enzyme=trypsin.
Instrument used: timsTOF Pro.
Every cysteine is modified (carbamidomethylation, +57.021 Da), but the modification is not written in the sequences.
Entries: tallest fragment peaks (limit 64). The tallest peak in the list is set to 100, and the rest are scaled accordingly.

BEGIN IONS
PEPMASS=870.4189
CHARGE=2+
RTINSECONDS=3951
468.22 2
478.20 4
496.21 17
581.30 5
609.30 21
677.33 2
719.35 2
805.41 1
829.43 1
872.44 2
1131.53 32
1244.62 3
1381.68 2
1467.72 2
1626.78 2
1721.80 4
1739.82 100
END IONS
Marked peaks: 1739.82 (precursor), 1131.53 (y9), 609.30 (b6), 496.21 (b5), 581.30 (a6), 478.20 (b5-H2O), 1244.62 (y10), 677.33 (y5), 468.22 (a5), 1626.78 (y14), 1381.68 (y11), 805.41 (b8)
Match: (ac)-AGTSHIPVEEMEELR
Estimated confidence: probable
Mods: acetylation on the N-terminus
Error: +2.1 ppm
Intensity explained: 95%
Backbone bonds with an ion: 6 of 14
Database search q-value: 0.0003
Order not fixed by the main ion series: G2-S4, P7-V8, M11-R15